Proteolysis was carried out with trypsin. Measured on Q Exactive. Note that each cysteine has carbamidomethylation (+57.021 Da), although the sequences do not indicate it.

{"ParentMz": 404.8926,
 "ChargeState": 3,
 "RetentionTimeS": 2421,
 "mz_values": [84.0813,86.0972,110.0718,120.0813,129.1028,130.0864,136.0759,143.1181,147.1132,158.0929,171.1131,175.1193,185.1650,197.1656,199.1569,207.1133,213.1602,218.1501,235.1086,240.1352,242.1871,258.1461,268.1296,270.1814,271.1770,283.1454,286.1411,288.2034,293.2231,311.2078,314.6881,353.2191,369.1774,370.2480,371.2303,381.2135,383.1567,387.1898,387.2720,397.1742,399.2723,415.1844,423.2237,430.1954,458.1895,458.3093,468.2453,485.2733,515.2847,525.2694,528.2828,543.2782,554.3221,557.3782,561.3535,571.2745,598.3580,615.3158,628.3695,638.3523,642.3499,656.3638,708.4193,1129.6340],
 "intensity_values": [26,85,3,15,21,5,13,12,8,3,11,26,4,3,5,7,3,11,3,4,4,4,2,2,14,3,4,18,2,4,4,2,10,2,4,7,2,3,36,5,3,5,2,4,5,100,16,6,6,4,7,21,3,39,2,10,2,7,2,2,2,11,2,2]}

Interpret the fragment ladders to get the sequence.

Charge 3+ and m/z 404.8926 put the neutral mass of the precursor at 1211.656 Da.

y ions, from the C-terminus, starting at water plus a proton (19.018):
y1 147.1132: +128.0954 = K
y2 218.1501: +71.0369 = A
y3 381.2135: +163.0634 = Y
y4 528.2828: +147.0693 = F
y5 615.3158: +87.0330 = S
What is left from the last y ion to MH+: 597.35 = an unassigned stretch

b series, read from the N-terminus, beginning at a proton (1.007):
b2 258.1461: +257.1388 = tentatively E + K, or R + T, order unknown
b3 371.2303: +113.0842 = L/I
b4 485.2733: +114.0430 = N
b5 598.3580: +113.0847 = L/I

Partial sequence: [257.1388 Da]LNLSFYAK. Mass does not tell L from I, so L stands for either.

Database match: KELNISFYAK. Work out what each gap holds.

KE weighs 257.138, for the gap of 257.1388.
Calculated mass 1211.655 Da; observed 1211.656 Da.

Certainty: firm
Fragment annotation: Imm-K-17 = 84.0813; Imm-L/I = 86.0972; Imm-F = 120.0813; y1-18 = 129.1028; y1-17 = 130.0864; Imm-Y = 136.0759; y1 = 147.1132; y2 = 218.1501; b2-18 = 240.1352; b2 = 258.1461; b3-18 = 353.2191; b3 = 371.2303; y3 = 381.2135; b4-17 = 468.2453; b4 = 485.2733; b9-17^2 = 525.2694; y4 = 528.2828; b5 = 598.3580; y5 = 615.3158